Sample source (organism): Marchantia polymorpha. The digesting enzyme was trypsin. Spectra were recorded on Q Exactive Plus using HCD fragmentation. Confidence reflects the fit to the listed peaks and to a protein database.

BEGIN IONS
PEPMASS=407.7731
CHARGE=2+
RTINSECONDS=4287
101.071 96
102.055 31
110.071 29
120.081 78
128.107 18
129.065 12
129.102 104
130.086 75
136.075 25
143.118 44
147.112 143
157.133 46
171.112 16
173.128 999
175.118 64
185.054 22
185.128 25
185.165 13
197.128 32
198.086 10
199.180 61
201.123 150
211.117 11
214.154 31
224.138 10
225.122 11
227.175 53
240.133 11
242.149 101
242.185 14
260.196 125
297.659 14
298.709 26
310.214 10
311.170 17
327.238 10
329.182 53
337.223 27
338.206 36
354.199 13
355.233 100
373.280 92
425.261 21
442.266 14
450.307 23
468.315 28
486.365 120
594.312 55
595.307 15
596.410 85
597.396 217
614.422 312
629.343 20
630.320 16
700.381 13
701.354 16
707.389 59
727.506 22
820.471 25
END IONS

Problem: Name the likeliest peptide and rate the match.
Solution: SLQLLLK (very strong)

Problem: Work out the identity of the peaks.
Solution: [(147.112, "y1 +K"), (260.196, "y2 +L"), (373.280, "y3 +L"), (486.365, "y4 +L"), (614.422, "y5 +Q"), (727.506, "y6 +L"), (201.123, "b2 +SL"), (329.182, "b3 +Q"), (442.266, "b4 +L"), (129.102, "y1-H2O"), (130.086, "y1-NH3"), (242.185, "y2-H2O"), (597.396, "y5-NH3"), (311.170, "b3-H2O"), (173.128, "a2"), (199.180, "int. LL-CO"), (214.154, "int. LQ-CO"), (227.175, "int. LL"), (242.149, "int. LQ"), (355.233, "int. LQL"), (468.315, "int. LQLL"), (101.071, "imm(Q)")]

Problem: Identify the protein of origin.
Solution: SEC7 domain-containing protein (AXG93_2446s1170, A0A176W8N8), residues 1148 to 1154.

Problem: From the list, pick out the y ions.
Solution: y1, y2, y3, y4, y5 and y6.

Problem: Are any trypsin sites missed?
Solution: None were missed.

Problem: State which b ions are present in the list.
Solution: b2, b3 and b4.